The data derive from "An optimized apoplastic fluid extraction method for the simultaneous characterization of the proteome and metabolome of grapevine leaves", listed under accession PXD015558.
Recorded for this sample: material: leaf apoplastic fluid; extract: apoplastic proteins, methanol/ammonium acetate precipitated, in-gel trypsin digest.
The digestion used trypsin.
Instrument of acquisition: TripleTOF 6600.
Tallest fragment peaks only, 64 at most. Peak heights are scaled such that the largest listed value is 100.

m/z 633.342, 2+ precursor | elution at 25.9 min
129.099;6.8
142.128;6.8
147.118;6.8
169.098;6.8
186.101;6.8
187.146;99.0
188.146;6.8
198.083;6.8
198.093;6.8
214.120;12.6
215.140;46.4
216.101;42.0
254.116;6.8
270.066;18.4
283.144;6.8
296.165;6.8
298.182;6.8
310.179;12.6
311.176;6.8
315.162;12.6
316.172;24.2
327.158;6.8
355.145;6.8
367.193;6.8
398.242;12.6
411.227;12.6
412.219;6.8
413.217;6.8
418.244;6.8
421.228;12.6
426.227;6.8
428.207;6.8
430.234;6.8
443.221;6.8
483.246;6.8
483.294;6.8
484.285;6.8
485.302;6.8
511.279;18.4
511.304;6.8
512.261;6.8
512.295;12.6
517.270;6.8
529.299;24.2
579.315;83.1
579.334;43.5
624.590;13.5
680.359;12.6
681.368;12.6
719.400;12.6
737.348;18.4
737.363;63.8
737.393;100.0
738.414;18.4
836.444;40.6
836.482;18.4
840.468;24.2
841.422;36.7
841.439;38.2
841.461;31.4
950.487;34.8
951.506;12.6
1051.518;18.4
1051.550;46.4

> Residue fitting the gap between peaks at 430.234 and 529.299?
The spacing comes out at 99.065. That corresponds to valine (V), residue mass 99.068.

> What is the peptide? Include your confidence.
- TLTNVGTPATYK (secure, 99%)

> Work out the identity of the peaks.
147.118 y(1) | 169.098 int PA | 187.146 a(2) | 188.146 a(2) M+1 | 214.120 int NV | 215.140 b(2) | 216.101 int TN | 298.182 b(3)-H2O | 310.179 y(2) | 411.227 y(3) | 412.219 b(4)-H2O | 430.234 b(4) | 511.279 b(5)-H2O | 517.270 y(10)-H2O++ | 529.299 b(5) | 579.315 y(5) | 680.359 y(6) | 737.393 y(7) | 836.444 y(8) | 950.487 y(9) | 951.506 y(9) M+1 | 1051.550 y(10)